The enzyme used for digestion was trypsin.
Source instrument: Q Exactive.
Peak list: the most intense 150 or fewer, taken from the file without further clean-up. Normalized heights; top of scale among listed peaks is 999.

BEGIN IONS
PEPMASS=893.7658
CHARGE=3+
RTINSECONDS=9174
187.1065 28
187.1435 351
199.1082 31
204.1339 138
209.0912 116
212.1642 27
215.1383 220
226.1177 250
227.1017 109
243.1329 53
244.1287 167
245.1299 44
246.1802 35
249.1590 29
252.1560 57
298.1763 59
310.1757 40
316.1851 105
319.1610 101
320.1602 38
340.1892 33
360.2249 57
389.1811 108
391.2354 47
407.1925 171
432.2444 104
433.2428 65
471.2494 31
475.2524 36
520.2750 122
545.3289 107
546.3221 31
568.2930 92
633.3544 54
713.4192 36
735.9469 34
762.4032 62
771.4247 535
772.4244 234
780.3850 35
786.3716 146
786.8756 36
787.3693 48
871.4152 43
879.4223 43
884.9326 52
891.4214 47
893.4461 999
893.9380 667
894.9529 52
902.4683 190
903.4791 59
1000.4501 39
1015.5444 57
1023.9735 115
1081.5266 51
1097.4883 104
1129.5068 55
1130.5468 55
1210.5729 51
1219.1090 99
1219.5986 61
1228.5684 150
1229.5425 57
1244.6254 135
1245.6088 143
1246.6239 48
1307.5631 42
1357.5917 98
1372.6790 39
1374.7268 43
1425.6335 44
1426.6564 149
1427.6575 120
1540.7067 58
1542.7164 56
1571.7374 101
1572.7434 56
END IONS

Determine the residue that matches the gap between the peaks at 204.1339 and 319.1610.
The gap is 115.0271, which matches aspartate (D), residue mass 115.0269.

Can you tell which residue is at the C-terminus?
Lysine, written K.

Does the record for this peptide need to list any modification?
Negative.

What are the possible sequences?
DKYLLEDDEWKNDIMPEILDGK
Estimated probability: 0.99

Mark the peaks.
y7 771.4247
b2-H2O 226.1177
y7 iso1 772.4244
int(LE-CO) 215.1383
y8 902.4683
b3 407.1925
b2 244.1287
y2 204.1339
y11 1244.6254
b4 520.2750
y17 2+ 1023.9735
b2-NH3 227.1017
b3-H2O 389.1811
y5 545.3289
y4 432.2444
y3 319.1610
int(PEILD) 568.2930
b6 762.4032
y8 iso1 903.4791
y9 1015.5444
b5 633.3544
int(LE) 243.1329
int(IM) 245.1299
int(PEI) 340.1892
y2-NH3 187.1065

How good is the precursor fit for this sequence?
The calculated m/z equals 893.7668; accordingly, the error equals -1.1 ppm.

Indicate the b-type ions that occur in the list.
b2, b3, b4, b5 and b6.